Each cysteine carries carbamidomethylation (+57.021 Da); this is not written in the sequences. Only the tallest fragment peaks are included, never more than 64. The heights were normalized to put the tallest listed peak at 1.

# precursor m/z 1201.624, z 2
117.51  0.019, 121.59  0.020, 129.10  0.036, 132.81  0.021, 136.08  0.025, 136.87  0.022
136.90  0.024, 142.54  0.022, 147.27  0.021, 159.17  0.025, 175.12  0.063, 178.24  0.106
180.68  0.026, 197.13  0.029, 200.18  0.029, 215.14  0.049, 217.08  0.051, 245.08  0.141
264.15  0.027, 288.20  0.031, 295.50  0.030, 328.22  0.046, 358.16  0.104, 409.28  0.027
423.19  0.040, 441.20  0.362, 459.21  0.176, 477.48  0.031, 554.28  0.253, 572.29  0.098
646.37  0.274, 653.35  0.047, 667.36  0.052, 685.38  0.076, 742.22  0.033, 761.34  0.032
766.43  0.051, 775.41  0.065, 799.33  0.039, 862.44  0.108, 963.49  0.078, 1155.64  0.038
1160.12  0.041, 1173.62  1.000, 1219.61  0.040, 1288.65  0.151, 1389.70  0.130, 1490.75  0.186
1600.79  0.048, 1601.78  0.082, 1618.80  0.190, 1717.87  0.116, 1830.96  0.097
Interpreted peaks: 175.12 y1 +R; 288.20 y2 +L; 646.37 y5 +PFN; 775.41 y6 +E; 862.44 y7 +S; 963.49 y8 +T; 1173.62 y10 +PL; 1288.65 y11 +D; 1389.70 y12 +T; 1490.75 y13 +T; 1618.80 y14 +Q; 1717.87 y15 +V; 1830.96 y16 +L; 245.08 b2 +DE; 358.16 b3 +L; 459.21 b4 +T; 572.29 b5 +I; 685.38 b6 +L; 1600.79 y14-18; 1601.78 y14-17; 441.20 b4-18; 554.28 b5-18; 667.36 b6-18; 766.43 b7-18; 217.08 a2; 197.13 LT-18 internal; 215.14 LT internal; 328.22 LTI internal
Candidate peptides:
#1 DELTILVQTTDPLTSEPFNLR (confidence 0.99)
Elemental formula: C106H172N26O37; Intensity explained: 83%; Cleavages seen: 16 of 20; Order not shown by the fragments: D1-E2, P12-L13, P17-N19

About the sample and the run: Organism(s): Prevotella intermedia ATCC 25611 = DSM 20706. Sample conditions: strain: ATCC 25611; medium: brain-heart infusion and tryptic soy broth with hemin, vitamin K and cysteine; time: 24 h growth. Proteolysis was carried out with trypsin. The peptides were measured on Orbitrap Fusion Lumos.